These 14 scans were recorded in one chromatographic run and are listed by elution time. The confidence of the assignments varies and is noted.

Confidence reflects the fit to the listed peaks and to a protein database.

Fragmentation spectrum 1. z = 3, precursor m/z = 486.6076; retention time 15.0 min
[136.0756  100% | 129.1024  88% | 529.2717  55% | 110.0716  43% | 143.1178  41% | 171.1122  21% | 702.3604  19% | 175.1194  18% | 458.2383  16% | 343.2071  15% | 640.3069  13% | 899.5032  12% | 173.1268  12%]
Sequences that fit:
1) VAYPKDVVKDAPR, 90%
Calculated monoisotopic mass: 1456.8038 Da; Mass error: -1.9 ppm
Peaks accounted for:
136.08	imm Y
143.12	a2
171.11	b2
175.12	y1
458.24	y4
343.21	y3
899.50	y8

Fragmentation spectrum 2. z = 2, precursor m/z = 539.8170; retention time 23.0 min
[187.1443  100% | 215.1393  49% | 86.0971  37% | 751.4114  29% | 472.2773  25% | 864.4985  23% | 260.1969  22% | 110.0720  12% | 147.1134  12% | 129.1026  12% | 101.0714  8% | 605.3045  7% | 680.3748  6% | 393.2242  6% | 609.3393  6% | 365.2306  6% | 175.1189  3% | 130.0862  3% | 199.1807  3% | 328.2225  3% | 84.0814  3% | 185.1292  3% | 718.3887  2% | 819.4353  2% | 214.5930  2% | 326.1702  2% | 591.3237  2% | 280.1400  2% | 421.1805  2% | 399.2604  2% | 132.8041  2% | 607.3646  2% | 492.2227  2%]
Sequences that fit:
1) TLIAAHPDLK, 99%
Calculated monoisotopic mass: 1077.6182 Da; Mass error: +1.1 ppm
Peaks accounted for:
187.14	a2
215.14	b2
86.10	imm L/I
751.41	y7
472.28	y4
864.50	y8
260.20	y2
110.07	imm H
147.11	y1
129.10	y1-H2O
680.37	y6
393.22	int. IAAH
609.34	y5
130.09	y1-NH3
328.22	b3
84.08	imm K-NH3
185.13	int. IA
819.44	b8
326.17	int. PDL
591.32	y5-H2O
280.14	int. AAH
421.18	int. AHPD
399.26	b4
607.36	b6

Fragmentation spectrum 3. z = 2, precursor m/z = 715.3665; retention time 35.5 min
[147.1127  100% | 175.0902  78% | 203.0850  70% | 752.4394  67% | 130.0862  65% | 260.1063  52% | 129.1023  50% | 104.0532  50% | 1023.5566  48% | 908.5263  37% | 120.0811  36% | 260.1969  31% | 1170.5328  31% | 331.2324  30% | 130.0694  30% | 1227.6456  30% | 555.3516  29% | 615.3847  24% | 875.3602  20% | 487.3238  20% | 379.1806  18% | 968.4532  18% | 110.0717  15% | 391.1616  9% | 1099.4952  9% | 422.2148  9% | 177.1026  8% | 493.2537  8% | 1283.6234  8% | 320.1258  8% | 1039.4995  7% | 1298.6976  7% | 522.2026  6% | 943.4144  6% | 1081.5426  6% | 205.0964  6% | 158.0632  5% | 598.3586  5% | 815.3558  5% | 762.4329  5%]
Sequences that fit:
1) MAGFDGVHQGVAIK, 75%
2) MAGFDGVHQGVALK, 25%
The sequence fits with Ile and with Leu.
Peaks accounted for (top candidate):
147.11	y1
175.09	a2
203.09	b2
752.44	y7
130.09	y1-NH3
260.11	b3
129.10	y1-H2O
104.05	imm M
1023.56	y10
908.53	y9
120.08	imm F
260.20	y2
1170.53	b12
331.23	y3
1227.65	y12
615.38	y6
487.32	y5
110.07	imm H
391.16	int. AGFD
1099.50	b11
422.21	int. GVHQ
177.10	int. GF-CO
1283.62	b13
320.13	int. GFD
1298.70	y13
522.20	b5
943.41	b9
205.10	int. GF
598.36	y6-NH3
815.36	b8

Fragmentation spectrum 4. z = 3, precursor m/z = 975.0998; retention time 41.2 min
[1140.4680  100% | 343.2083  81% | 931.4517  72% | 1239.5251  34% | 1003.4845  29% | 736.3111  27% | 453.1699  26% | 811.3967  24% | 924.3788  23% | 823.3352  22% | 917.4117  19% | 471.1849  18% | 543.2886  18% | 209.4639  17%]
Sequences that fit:
1) QGSSQLNLSAC[Carbamidomethyl]HGC[Carbamidomethyl]ALVSETSC[Carbamidomethyl]ETGNR, 60%
2) something unlisted, 40%
Peaks accounted for:
1140.47	y10
1239.53	y11
736.31	y6
811.40	b8-NH3
924.38	y8
823.34	y7
471.18	b5-NH3

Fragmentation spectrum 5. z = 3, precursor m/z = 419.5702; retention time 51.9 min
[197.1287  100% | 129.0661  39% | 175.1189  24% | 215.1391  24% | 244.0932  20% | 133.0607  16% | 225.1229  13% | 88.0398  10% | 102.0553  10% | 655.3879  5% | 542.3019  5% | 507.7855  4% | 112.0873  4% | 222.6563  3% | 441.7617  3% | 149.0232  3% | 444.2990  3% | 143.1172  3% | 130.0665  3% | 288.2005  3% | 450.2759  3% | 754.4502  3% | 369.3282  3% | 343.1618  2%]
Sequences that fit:
1) EIDQVLDRLR, 99%
Calculated monoisotopic mass: 1255.6884 Da; Mass error: +0.3 ppm
Peaks accounted for:
175.12	y1
215.14	a2
225.12	b2-H2O
88.04	imm D
102.06	a1
655.39	y5-NH3
542.30	y4-NH3
507.79	y8^2
112.09	imm R-NH3
222.66	y3^2
441.76	y7-NH3^2
444.30	y3
288.20	y2
450.28	y7^2
754.45	y6-NH3
343.16	int. DQV

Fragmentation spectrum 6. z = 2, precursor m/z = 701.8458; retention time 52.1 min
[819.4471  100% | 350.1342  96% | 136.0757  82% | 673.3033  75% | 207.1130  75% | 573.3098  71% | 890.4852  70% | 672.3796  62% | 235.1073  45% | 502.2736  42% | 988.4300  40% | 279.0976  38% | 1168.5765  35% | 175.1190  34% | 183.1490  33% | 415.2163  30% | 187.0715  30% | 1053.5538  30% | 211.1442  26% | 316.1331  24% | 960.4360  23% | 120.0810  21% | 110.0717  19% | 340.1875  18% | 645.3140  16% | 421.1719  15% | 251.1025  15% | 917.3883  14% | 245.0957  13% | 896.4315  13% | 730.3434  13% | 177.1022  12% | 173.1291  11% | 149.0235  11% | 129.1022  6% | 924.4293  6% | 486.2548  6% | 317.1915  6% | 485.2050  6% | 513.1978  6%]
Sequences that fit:
1) AYDYAFVAGQAAR, 90%
Calculated monoisotopic mass: 1401.6677 Da; Mass error: +6.6 ppm
Peaks accounted for:
819.45	y8
350.13	b3
136.08	imm Y
207.11	a2
573.31	y6
890.49	y9
672.38	y7
235.11	b2
502.27	y5
279.10	int. YD
1168.58	y11
175.12	y1
1053.55	y10
120.08	imm F
251.10	int. YD-CO
317.19	y3
485.21	a4
513.20	b4

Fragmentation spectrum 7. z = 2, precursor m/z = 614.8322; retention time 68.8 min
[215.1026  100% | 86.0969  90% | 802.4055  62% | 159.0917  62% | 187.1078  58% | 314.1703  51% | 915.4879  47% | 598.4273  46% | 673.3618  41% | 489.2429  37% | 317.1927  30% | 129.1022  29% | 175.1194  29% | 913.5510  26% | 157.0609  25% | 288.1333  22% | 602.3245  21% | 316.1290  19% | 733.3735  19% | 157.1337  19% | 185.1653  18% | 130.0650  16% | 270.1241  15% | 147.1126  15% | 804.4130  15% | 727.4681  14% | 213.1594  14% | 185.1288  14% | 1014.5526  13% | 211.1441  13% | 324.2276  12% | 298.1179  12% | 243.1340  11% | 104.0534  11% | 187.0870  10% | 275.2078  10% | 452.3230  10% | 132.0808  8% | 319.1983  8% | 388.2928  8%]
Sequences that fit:
1) DVVIEALGDAAR, 99%
Calculated monoisotopic mass: 1227.6459 Da; Mass error: +3.2 ppm
Peaks accounted for:
215.10	b2
86.10	imm L/I
802.41	y8
187.11	a2
314.17	b3
915.49	y9
673.36	y7
489.24	y5
317.19	y3
175.12	y1
602.32	y6
157.13	int. AL-CO
185.17	int. VI-CO
213.16	int. VI
185.13	int. AL
1014.55	y10
243.13	int. IE

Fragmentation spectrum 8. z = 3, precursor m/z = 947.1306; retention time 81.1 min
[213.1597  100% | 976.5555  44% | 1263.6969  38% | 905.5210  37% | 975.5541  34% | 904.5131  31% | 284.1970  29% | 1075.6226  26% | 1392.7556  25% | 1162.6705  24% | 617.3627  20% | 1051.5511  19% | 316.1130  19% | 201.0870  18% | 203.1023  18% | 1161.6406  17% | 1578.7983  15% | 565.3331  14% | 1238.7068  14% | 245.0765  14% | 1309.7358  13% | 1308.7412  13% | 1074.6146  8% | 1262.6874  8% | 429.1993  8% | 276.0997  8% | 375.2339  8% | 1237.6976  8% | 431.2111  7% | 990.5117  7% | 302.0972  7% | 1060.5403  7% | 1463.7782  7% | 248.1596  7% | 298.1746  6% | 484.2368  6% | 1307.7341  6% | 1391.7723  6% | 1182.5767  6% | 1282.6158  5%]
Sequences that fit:
1) VLAEDEGM[Oxidation]SAALAATAVGDYRDLETVR, 60%
2) something unlisted, 40%
Peaks accounted for:
213.16	b2
284.20	b3
617.36	y5
1051.55	y8
316.11	int. AED
429.20	int. LAED
375.23	y3
302.10	int. DEG
Further peaks fit a co-eluting peptide: TTIDAETSVAPLEFAVTK, 2+, precursor 947.00. Ions: b2 203.10, y2 248.16, b4 431.21, y5 565.33, y8 904.51, y9 975.55, y10 1074.61

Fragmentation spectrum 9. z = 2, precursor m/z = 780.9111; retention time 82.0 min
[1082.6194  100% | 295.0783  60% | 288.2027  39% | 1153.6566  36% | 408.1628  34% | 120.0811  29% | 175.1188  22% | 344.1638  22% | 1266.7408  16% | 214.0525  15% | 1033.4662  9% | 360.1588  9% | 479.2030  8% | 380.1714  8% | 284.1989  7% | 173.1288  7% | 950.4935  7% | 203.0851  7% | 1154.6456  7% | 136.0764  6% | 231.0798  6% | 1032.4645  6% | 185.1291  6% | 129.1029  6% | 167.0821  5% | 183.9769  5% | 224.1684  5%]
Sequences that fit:
1) M[Oxidation]M[Oxidation]IAPAVELGVEIR, 90%
Calculated monoisotopic mass: 1559.8051 Da; Mass error: +1.6 ppm
Peaks accounted for:
1082.62	y10
295.08	b2
288.20	y2
1153.66	y11
408.16	b3
175.12	y1
344.16	b3-CH4SO
1266.74	y12
479.20	b4
380.17	a3
231.08	b2-CH4SO
185.13	int. IA

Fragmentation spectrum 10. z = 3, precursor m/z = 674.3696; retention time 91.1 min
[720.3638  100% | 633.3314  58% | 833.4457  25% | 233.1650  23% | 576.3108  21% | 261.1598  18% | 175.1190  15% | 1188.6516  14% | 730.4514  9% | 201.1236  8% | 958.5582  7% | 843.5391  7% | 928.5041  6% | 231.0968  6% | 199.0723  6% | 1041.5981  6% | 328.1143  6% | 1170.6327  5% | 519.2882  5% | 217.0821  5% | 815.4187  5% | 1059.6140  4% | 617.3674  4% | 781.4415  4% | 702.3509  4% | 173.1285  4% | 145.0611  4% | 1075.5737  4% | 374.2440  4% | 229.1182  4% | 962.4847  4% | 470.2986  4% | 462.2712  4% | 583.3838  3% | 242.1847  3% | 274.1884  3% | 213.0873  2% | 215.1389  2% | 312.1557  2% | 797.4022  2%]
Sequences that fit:
1) LFLKDLIDTEISGGGSTVR, 99%
Calculated monoisotopic mass: 2020.0841 Da; Mass error: +1.4 ppm
Peaks accounted for:
720.36	y8
633.33	y7
833.45	y9
233.17	a2
576.31	y6
261.16	b2
175.12	y1
1188.65	b10
730.45	b6
201.12	int. IS
958.56	b8
843.54	b7
231.10	int. TE
199.07	int. DT-H2O
1041.60	b9-H2O
1170.63	b10-H2O
519.29	y5
217.08	int. DT
815.42	b16-NH3^2
1059.61	b9
617.37	b5
702.35	y8-H2O
173.13	int. IS-CO
145.06	int. SG
374.24	b3
229.12	int. DL
962.48	y10
470.30	int. LKDL
462.27	y4
242.18	int. LK
274.19	y2
213.09	int. TE-H2O

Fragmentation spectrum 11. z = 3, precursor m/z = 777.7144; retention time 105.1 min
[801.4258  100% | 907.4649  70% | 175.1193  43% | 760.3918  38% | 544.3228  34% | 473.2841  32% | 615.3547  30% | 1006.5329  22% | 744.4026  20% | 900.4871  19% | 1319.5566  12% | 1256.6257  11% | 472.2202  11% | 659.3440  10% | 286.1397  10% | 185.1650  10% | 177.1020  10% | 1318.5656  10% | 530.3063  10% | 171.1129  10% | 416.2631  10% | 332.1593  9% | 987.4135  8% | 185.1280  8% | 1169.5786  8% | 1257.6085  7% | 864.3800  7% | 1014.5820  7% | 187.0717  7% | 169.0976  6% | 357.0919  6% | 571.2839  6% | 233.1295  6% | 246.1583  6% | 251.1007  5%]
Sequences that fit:
1) VADWVDGEDPYALVGEAAGAVAR, 99%
Calculated monoisotopic mass: 2330.1179 Da; Mass error: +1.5 ppm
Peaks accounted for:
801.43	y9
175.12	y1
544.32	y6
473.28	y5
615.35	y7
744.40	y8
900.49	y10
472.22	b4
286.14	b3
1318.57	b12
171.11	b2
416.26	y4
332.16	int. PYA
987.41	b9
187.07	int. AD
571.28	b5
246.16	y2
Further peaks fit a co-eluting peptide: LANDTEYGLVSYVFTENLQR, 3+, precursor 778.05. Ions: b2 185.13, y4 530.31, y5 659.34, y6 760.39, b8 864.38, y7 907.46, y8 1006.53, y10 1256.63

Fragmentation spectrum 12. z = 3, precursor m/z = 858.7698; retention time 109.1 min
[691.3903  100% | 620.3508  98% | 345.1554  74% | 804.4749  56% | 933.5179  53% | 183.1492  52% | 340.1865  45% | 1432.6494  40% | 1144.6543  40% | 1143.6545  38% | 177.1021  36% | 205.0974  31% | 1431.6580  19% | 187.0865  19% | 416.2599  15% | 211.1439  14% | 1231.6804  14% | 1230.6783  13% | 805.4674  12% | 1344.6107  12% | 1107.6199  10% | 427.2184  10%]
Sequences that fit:
1) SAWMNTPDRVWSPLELAGFGLAR, 90%
Calculated monoisotopic mass: 2573.2849 Da; Mass error: +1.0 ppm
Peaks accounted for:
691.39	y7
620.35	y6
345.16	b3
804.47	y8
933.52	y9
183.15	int. PL-CO
340.19	int. PLE
1144.65	y11 13C
1143.65	y11
177.10	int. GF-CO
205.10	int. GF
1431.66	b12
416.26	y4
211.14	int. PL
1231.68	y12 13C
1230.68	y12
1344.61	b11
427.22	int. SPLE

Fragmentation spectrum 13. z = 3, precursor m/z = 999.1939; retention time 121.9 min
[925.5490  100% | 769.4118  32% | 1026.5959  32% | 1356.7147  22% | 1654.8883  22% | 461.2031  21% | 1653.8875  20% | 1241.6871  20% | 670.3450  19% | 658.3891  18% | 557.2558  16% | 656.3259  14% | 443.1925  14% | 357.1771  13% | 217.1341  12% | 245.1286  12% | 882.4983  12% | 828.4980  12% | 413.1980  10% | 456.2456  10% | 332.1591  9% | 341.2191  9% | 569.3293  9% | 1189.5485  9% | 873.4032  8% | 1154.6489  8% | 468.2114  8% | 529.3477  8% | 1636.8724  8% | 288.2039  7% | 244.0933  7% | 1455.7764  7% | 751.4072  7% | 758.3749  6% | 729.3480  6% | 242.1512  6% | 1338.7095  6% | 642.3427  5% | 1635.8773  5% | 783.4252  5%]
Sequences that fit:
1) AELDGALVIPFSEPTVDSQTPGIEQLLR, 99%
Calculated monoisotopic mass: 2994.5550 Da; Mass error: +1.6 ppm
Peaks accounted for:
925.55	y8
769.41	b8
1026.60	y9
1356.71	y12
1654.89	y15 13C
461.20	int. PFSE
1653.89	y15
1241.69	y11
670.35	b7
658.39	y5
557.26	b6
357.18	int. LDGA
217.13	int. PF-CO
245.13	int. PF
882.50	b9
828.50	y7
332.16	int. PFS
341.22	int. GALV
1154.65	y10
468.21	b5-H2O
529.35	y4
1636.87	y15-NH3
288.20	y2
244.09	int. DGA
1455.78	y13
751.41	b8-H2O
242.15	int. QL
1338.71	y12-H2O
642.34	a7
1635.88	y15-H2O

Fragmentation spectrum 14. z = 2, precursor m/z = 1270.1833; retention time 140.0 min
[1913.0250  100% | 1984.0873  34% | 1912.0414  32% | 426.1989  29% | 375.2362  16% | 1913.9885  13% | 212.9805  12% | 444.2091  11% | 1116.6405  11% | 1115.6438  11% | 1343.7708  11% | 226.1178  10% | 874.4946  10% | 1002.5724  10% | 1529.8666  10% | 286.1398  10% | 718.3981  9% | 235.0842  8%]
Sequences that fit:
1) DLGSAIAPQSAWNLIQGVETLSLR, 90%
Calculated monoisotopic mass: 2538.3442 Da; Mass error: +3.1 ppm
Peaks accounted for:
1912.04	y17
426.20	b5-H2O
375.24	y3
444.21	b5
1116.64	y10 13C
1115.64	y10
874.49	y8
1002.57	y9
286.14	b3
718.40	y6

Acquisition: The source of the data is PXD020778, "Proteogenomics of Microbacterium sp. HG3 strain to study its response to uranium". Material from Microbacterium sp. was analysed. Sample conditions: strain: HG3. Cleaved with trypsin. The instrument used was Q Exactive HF.